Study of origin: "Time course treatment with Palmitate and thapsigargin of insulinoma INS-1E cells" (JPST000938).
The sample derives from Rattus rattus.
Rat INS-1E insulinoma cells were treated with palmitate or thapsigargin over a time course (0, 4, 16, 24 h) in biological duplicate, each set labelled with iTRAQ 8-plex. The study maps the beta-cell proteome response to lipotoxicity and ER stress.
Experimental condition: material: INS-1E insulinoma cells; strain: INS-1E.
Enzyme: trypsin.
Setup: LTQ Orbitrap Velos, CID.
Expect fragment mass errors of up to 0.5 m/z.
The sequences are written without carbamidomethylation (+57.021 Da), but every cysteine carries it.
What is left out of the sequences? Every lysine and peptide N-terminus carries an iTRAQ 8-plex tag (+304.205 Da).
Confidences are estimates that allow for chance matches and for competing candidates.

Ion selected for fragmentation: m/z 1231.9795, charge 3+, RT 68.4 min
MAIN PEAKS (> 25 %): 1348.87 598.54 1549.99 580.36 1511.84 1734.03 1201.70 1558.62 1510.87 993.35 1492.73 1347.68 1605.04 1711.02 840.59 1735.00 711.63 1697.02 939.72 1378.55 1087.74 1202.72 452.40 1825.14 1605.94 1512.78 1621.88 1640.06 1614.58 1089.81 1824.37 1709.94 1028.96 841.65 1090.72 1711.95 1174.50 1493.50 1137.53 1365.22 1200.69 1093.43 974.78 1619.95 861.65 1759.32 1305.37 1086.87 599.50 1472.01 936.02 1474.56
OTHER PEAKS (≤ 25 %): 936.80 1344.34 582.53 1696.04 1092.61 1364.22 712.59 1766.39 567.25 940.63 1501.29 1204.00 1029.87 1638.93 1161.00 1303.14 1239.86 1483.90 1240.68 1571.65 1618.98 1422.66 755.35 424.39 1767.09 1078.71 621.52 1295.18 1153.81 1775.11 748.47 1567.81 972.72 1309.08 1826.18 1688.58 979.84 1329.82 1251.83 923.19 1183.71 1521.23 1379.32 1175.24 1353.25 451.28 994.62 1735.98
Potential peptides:
- FQPALLDLSTVEDHNAQYFNFVELPAAALR | 0.99
Molecular formula: C163[13C]7H257N42[15N]O49
Monoisotopic mass: 3692.9146 Da
Share of listed intensity explained: 43%
Bond coverage: 19 of 29
Source protein: Protein O-linked-mannose beta-1,4-N-acetylglucosaminyltransferase 2 (Pomgnt2, Q5NDF0)
Observed mass: 3692.917 Da
What each peak is: y6 (598.54) | b2 (580.36) | b13 (1734.03) | y13 (1510.87) | b15++ (993.35) | b23++ (1492.73) | y12 (1347.68) | y8 (840.59) | b13 isotope (1735.00) | y7 (711.63) | y9 (939.72) | b21++ (1378.55) | b1 (452.40) | y29++ (1621.88) | b7 (1089.81) | y15 (1709.94) | b16++ (1028.96) | b7 isotope (1090.72) | b18++ (1174.50) | y11 (1200.69) | b6 (974.78) | b5 (861.65) | y10 (1086.87) | y6 isotope (599.50) | b11-H2O (1472.01) | b14++ (936.02) | b17++ (1092.61) | y7 isotope (712.59) | y9 isotope (940.63) | y14 (1638.93) | y23++ (1303.14) | b12 (1618.98) | a1 (424.39) | b4 (748.47) | y12-H2O (1329.82) | y11-NH3 (1183.71)